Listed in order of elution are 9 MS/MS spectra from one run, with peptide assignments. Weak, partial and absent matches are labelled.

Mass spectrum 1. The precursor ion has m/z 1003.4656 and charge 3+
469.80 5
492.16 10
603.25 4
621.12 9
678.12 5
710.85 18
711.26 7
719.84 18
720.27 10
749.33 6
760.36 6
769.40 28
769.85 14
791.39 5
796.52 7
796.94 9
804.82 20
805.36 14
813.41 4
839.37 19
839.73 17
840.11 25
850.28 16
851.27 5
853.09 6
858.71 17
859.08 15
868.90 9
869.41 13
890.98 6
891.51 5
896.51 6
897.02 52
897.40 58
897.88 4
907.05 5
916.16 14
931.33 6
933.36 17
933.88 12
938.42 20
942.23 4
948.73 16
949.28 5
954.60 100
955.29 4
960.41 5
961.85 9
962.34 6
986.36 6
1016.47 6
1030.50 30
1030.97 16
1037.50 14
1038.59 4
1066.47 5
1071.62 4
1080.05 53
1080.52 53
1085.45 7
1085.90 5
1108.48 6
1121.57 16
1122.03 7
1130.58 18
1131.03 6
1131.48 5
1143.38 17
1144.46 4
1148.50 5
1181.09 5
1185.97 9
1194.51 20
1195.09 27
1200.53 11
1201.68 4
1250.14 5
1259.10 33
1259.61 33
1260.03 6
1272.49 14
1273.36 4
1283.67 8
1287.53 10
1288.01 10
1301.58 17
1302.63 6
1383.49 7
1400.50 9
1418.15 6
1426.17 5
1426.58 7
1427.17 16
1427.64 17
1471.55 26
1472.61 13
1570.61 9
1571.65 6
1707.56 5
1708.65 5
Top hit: (tmtpro)-QGAYDVVYTHVAQEGHVTQEGN(deam)GDE
Chance of being right: 90%
Ions assigned:
- 492.16: y5
- 621.12: y6
- 719.84: b10^2
- 749.33: y7
- 769.40: b11^2
- 804.82: b12^2
- 839.37: b5
- 839.73: b20^3
- 850.28: y8
- 851.27: y8 M+1
- 869.41: b13^2
- 897.40: b22^3
- 916.16: b23^3
- 931.33: y9-H2O
- 933.36: b14^2
- 938.42: b6
- 949.28: y9
- 954.60: b24^3
- 961.85: b15^2
- 986.36: y18^2
- 1030.50: b16^2
- 1037.50: b7
- 1038.59: b7 M+1
- 1080.05: b17^2
- 1085.45: y20^2
- 1121.57: b18-H2O^2
- 1130.58: b18^2
- 1143.38: y11
- 1144.46: y11 M+1
- 1195.09: b19^2
- 1200.53: b8
- 1201.68: b8 M+1
- 1259.10: b20^2
- 1272.49: y12
- 1273.36: y12 M+1
- 1283.67: b9-H2O
- 1287.53: b21^2
- 1301.58: b9
- 1302.63: b9 M+1
- 1383.49: y13-NH3
- 1400.50: y13
- 1471.55: y14
- 1472.61: y14 M+1
- 1570.61: y15
- 1571.65: y15 M+1

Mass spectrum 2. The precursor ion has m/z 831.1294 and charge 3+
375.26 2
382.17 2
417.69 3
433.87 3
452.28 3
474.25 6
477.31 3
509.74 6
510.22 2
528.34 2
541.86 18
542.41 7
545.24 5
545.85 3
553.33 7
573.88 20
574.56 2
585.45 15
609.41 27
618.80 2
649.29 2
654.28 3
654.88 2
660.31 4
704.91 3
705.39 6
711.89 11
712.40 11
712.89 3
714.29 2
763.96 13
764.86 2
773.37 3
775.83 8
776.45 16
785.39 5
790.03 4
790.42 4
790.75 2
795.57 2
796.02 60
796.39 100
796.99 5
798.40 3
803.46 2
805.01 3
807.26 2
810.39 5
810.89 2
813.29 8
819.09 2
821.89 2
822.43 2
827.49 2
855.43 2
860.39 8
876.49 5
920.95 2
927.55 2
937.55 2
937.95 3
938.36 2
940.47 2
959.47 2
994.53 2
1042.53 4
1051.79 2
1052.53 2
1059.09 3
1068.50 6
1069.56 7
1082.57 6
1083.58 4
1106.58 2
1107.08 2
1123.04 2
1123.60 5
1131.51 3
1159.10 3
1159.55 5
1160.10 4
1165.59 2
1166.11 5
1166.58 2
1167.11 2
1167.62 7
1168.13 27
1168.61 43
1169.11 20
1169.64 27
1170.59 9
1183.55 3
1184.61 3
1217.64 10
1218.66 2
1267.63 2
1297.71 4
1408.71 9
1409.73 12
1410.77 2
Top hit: (tmtpro)-K(tmtpro)ESEPGADQLPLIEEAR selected as M+1
Chance of being right: 75%
Other candidates: (tmtpro)-K(tmtpro)ESEPGADQ(deam)LPLIEEAR (prob. 25%)
The extra dalton could be deamidation or an isotope peak.
Ions assigned, assuming the first:
- 541.86: b4^2
- 704.91: y13^2
- 711.89: b8^2
- 775.83: b9^2
- 940.47: y8
- 1068.50: y9
- 1082.57: b4
- 1083.58: b4 M+1
- 1183.55: y10
- 1408.71: y13

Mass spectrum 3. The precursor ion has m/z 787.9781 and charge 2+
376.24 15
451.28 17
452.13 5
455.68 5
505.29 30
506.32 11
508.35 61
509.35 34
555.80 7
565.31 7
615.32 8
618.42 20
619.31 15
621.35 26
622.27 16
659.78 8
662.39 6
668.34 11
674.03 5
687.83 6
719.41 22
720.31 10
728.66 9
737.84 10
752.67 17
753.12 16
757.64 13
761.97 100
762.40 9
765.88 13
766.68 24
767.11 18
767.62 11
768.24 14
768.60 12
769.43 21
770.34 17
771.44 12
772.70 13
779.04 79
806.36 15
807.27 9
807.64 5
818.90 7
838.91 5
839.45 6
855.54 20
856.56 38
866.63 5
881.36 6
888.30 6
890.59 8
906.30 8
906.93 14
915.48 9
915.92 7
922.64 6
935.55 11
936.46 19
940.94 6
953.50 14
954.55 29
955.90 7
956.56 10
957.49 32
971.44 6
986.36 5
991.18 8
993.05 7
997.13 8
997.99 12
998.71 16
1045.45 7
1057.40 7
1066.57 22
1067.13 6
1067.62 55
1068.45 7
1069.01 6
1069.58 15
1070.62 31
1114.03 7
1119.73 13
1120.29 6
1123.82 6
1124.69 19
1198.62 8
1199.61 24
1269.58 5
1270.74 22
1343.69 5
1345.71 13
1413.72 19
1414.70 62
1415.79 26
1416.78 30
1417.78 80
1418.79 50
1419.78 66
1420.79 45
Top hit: (tmtpro)-AELTSFIGK(tmtpro) selected as M+1
Chance of being right: 99%
Ions assigned:
- 376.24: b1
- 451.28: y1
- 452.13: y1 M+1
- 505.29: b2
- 506.32: b2 M+1
- 508.35: y2
- 618.42: b3
- 621.35: y3
- 719.41: b4
- 720.31: b4 M+1
- 768.60: y4
- 806.36: b5
- 807.27: b5 M+1
- 855.54: y5
- 935.55: b6-H2O
- 953.50: b6
- 956.56: y6
- 1066.57: b7
- 1069.58: y7
- 1198.62: y8

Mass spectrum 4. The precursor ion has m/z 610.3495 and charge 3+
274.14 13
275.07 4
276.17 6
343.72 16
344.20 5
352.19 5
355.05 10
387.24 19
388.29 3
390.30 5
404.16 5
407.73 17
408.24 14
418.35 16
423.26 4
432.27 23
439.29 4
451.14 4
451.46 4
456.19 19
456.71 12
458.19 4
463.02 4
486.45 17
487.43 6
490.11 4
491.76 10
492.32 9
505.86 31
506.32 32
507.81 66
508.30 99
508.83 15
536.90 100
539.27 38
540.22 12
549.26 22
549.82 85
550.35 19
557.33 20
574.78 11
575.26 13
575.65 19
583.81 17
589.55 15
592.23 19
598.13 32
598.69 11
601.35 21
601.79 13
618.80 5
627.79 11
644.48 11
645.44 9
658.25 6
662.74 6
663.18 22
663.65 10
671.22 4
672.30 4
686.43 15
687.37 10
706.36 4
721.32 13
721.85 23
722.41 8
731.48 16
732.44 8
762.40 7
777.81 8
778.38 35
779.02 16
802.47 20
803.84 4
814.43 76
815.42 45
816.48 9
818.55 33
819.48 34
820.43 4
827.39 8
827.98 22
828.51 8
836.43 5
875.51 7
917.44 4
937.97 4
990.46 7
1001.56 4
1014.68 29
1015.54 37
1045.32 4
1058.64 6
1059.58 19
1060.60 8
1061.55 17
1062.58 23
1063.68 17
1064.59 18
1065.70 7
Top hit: (tmtpro)-SFFQPVSSSAVLVR selected as M+1
Chance of being right: 99%
Ions assigned:
- 274.14: y2
- 387.24: y3
- 388.29: y3 M+1
- 486.45: y4
- 487.43: y4 M+1
- 507.81: y10^2
- 539.27: b2
- 540.22: b2 M+1
- 549.26: b7^2
- 557.33: y5
- 583.81: b8-H2O^2
- 644.48: y6
- 686.43: b3
- 721.85: b11^2
- 731.48: y7
- 732.44: y7 M+1
- 778.38: b12^2
- 814.43: b4
- 815.42: b4 M+1
- 818.55: y8
- 827.39: b13^2
- 917.44: y9
- 1014.68: y10

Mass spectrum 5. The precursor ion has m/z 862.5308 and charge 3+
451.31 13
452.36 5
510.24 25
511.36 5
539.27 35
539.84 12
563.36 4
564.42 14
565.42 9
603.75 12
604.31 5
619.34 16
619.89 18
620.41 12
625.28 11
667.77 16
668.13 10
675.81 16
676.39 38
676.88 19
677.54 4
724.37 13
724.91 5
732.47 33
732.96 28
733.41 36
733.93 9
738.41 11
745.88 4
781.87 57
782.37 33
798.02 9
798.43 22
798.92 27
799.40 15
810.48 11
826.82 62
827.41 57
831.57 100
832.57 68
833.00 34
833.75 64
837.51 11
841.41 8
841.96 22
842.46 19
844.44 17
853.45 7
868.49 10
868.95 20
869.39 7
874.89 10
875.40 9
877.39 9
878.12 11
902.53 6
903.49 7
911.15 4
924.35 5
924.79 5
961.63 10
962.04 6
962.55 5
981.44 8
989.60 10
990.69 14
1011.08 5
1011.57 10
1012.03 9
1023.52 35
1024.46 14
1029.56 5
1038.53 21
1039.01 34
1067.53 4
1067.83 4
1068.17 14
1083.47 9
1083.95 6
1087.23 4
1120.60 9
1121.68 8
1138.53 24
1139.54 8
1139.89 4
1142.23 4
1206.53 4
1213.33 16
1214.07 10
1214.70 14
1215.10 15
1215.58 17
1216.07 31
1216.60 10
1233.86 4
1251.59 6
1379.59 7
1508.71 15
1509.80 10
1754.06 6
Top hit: (tmtpro)-K(tmtpro)GDGSALIIMSAPAVLK(tmtpro) selected as M+2
Chance of being right: 99%
Ions assigned:
- 451.31: y1
- 452.36: y1 M+1
- 564.42: y2
- 619.34: b7^2
- 676.39: b8^2
- 732.47: b9^2
- 798.43: b10^2
- 831.57: y5
- 832.57: y5 M+1
- 841.96: b11^2
- 877.39: b12^2
- 902.53: y6
- 924.35: y16^2
- 989.60: y7
- 1120.60: y8
- 1121.68: y8 M+1
- 1233.86: y9

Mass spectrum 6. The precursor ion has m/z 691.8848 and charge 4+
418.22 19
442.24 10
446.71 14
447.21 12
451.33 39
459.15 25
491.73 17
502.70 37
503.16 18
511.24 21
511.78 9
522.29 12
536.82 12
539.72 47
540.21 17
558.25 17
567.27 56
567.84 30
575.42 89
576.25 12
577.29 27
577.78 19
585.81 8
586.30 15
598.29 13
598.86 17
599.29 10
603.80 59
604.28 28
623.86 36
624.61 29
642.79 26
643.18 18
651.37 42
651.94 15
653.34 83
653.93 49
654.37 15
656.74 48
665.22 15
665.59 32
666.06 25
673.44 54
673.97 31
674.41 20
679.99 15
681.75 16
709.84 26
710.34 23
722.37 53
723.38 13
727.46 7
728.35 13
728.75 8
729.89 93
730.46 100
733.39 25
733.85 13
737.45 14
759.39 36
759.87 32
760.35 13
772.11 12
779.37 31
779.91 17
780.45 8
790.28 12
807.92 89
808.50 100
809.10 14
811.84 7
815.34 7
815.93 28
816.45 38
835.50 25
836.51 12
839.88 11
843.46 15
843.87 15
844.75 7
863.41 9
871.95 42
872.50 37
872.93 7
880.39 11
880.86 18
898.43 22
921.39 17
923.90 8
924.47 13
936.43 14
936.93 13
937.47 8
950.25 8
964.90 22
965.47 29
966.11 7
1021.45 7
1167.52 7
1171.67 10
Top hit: (tmtpro)-NGFVLGEGAGVIVLESEEHAK(tmtpro) selected as M+1
Chance of being right: 99%
Ions assigned:
- 451.33: y1
- 522.29: y2
- 603.80: b10^2
- 623.86: y8^2
- 653.34: b11^2
- 673.44: y9^2
- 709.84: b12^2
- 722.37: b4
- 723.38: b4 M+1
- 729.89: y10^2
- 759.39: b13^2
- 779.37: y11^2
- 807.92: y12^2
- 816.45: b14^2
- 835.50: b5
- 836.51: b5 M+1
- 843.46: y13^2
- 871.95: y14^2
- 923.90: b16^2
- 936.43: y15^2

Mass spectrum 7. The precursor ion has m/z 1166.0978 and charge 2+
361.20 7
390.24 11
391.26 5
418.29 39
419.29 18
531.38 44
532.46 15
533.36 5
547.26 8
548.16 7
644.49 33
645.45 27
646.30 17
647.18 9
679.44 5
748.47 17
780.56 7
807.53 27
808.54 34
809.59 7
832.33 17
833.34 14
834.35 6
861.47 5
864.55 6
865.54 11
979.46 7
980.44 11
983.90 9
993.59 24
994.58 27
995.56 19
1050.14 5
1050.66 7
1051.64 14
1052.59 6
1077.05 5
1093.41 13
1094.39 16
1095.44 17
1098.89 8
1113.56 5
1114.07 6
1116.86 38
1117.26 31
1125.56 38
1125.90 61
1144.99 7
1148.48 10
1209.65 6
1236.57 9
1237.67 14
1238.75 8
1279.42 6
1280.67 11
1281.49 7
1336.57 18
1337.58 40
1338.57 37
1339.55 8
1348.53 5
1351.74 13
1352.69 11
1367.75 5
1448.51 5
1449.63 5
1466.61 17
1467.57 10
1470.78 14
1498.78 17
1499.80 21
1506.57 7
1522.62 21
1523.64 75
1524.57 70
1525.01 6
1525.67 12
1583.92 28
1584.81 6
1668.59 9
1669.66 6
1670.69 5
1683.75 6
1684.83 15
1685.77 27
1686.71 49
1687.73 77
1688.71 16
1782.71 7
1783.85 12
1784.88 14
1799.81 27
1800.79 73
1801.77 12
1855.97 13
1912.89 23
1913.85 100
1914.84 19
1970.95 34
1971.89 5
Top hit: (tmtpro)-IILYGEGWN(deam)FGEVADDAR selected as M+1
Chance of being right: 90%
Ions assigned:
- 361.20: y3
- 390.24: a1
- 418.29: b1
- 531.38: b2
- 532.46: b2 M+1
- 547.26: y5
- 644.49: b3
- 646.30: y6
- 647.18: y6 M+1
- 807.53: b4
- 832.33: y8
- 864.55: b5
- 979.46: y9
- 993.59: b6
- 1050.66: b7
- 1094.39: y10
- 1236.57: b8
- 1280.67: y11
- 1281.49: y11 M+1
- 1337.58: y12
- 1338.57: y12 M+1
- 1351.74: b9
- 1352.69: b9 M+1
- 1448.51: y13-H2O
- 1466.61: y13
- 1467.57: y13 M+1
- 1470.78: a10
- 1498.78: b10
- 1506.57: y14-NH3
- 1523.64: y14
- 1524.57: y14 M+1
- 1684.83: b12
- 1686.71: y15
- 1782.71: y16-NH3
- 1783.85: b13
- 1784.88: b13 M+1
- 1799.81: y16
- 1912.89: y17

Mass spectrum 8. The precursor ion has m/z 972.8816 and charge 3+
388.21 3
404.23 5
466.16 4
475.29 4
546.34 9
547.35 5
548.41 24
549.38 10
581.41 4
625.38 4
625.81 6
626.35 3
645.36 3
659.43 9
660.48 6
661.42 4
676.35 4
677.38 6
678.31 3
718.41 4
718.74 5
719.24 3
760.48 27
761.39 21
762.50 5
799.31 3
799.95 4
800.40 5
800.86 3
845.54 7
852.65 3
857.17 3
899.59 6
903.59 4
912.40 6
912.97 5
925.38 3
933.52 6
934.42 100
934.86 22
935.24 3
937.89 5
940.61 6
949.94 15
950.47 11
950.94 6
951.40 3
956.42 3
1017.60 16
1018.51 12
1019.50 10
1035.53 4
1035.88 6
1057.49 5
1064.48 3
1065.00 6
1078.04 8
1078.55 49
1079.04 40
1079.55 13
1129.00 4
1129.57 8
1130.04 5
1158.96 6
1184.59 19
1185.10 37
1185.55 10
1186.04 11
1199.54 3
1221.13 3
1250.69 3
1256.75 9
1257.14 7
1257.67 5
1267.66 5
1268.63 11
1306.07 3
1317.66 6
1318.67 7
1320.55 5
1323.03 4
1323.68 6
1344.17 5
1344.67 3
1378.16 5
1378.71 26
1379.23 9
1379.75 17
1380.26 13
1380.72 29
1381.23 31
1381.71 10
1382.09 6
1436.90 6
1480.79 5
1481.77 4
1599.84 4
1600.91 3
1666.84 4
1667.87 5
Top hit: (tmtpro)-VAAIWGDWLYGEGK(tmtpro)PDK(tmtpro)P selected as M+2
Chance of being right: 99%
Ions assigned:
- 404.23: b1
- 475.29: b2
- 546.34: b3
- 548.41: y2
- 549.38: y2 M+1
- 659.43: b4
- 760.48: y4
- 799.95: y9^2
- 845.54: b5
- 949.94: y11^2
- 1017.60: b7
- 1018.51: b7 M+1
- 1078.55: b14^2
- 1184.59: b16^2
- 1185.10: y15^2
- 1378.71: y7

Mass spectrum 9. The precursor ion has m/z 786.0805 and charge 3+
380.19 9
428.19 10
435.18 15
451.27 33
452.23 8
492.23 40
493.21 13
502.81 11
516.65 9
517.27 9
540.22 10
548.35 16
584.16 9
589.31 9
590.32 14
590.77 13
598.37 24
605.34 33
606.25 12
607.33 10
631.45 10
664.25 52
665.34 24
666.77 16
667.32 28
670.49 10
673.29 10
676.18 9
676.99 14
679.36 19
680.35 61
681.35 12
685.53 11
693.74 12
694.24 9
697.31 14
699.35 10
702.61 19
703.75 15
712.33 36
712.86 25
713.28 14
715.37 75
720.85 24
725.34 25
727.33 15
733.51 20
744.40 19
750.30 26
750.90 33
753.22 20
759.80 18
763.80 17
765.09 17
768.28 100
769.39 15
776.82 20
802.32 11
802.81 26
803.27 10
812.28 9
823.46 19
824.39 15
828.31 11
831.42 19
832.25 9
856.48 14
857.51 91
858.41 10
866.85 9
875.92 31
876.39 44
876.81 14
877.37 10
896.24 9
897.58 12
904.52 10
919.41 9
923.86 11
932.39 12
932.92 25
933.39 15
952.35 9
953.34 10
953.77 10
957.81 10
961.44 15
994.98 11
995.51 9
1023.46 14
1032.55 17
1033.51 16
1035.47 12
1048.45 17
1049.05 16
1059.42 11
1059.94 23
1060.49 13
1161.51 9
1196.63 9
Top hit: (tmtpro)-ETVVEGIENGAEAFLGM(ox)LR selected as M+1
Chance of being right: 75%
Other candidates: (tmtpro)-ETVVEGIEN(deam)GAEAFLGM(ox)LR (prob. 15%)
The extra dalton could be deamidation or an isotope peak.
Ions assigned, assuming the first:
- 435.18: y3
- 492.23: y4
- 493.21: y4 M+1
- 605.34: y5
- 606.25: y5 M+1
- 702.61: b11^2
- 715.37: b4-H2O
- 733.51: b4
- 823.46: y7
- 876.39: b14^2
- 919.41: b6
- 961.44: y18^2 or b16^2
- 1023.46: y9
- 1032.55: b7
- 1161.51: b8

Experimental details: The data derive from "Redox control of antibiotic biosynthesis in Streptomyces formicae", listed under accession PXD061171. Source organism: Streptomyces formicae. Sample conditions: material: whole-cell biomass; medium: SFM agar; time: 5 days growth. The sample was digested using trypsin. Run on Orbitrap Eclipse, fragmented with CID. The fragment scans are low resolution (about ±0.5 m/z).